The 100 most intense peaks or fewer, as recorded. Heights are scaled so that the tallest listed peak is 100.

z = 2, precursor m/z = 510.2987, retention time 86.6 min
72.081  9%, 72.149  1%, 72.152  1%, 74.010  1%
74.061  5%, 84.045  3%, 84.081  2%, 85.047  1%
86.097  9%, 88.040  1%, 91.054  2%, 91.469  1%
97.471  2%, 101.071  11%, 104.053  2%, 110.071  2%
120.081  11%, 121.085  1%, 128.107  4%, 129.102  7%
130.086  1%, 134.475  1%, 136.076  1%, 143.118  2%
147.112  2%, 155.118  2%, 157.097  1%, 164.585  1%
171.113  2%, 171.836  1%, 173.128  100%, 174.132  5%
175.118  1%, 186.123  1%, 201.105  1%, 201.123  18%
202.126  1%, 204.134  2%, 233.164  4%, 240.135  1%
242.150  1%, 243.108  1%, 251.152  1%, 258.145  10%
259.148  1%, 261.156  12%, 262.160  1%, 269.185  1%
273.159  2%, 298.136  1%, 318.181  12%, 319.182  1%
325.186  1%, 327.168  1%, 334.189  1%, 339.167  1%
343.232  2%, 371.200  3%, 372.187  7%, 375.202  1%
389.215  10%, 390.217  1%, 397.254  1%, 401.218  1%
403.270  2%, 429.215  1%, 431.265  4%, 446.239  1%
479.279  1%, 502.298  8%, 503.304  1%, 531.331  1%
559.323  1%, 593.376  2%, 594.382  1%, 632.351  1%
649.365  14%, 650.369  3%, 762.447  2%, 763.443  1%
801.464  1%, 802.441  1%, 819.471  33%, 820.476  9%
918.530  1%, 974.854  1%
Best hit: TVGLFLQGGK (secure, 99%)
Molecular formula: C47H78N12O13
Theoretical neutral mass: 1018.5811 Da
Taxon: Mus musculus
Measured neutral mass: 1018.583 Da
Peak identities: {"147.112": "y1", "204.134": "y2", "261.156": "y3", "389.215": "y4", "502.298": "y5", "649.365": "y6", "325.186": "y6^2", "762.447": "y7", "819.471": "y8", "201.123": "b2", "258.145": "b3", "129.102": "y1-H2O", "130.086": "y1-NH3", "186.123": "y2-H2O", "371.200": "y4-H2O", "372.187": "y4-NH3", "802.441": "y8-NH3", "240.135": "b3-H2O", "74.061": "a1", "173.128": "a2", "143.118": "int. GL-CO", "157.097": "int. VG", "171.113": "int. GL", "242.150": "int. LQ", "243.108": "int. QGG", "318.181": "int. GLF", "431.265": "int. GLFL", "446.239": "int. FLQG", "72.081": "imm. V", "84.045": "imm. Q-NH3", "84.081": "imm. K-NH3", "86.097": "imm. L/I", "101.071": "imm. Q", "120.081": "imm. F", "85.047": "imm. Q-NH3+i", "121.085": "imm. F+i", "174.132": "a2+i", "202.126": "b2+i", "259.148": "b3+i", "262.160": "y3+i", "319.182": "int. GLF+i", "390.217": "y4+i", "503.304": "y5+i", "650.369": "y6+i", "820.476": "y8+i"}

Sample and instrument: The sample was obtained from Mus musculus. The sample: genotype: wild type. Peptides were generated by digestion with trypsin. Peptides were fragmented with HCD and the spectra were recorded on Q Exactive Plus.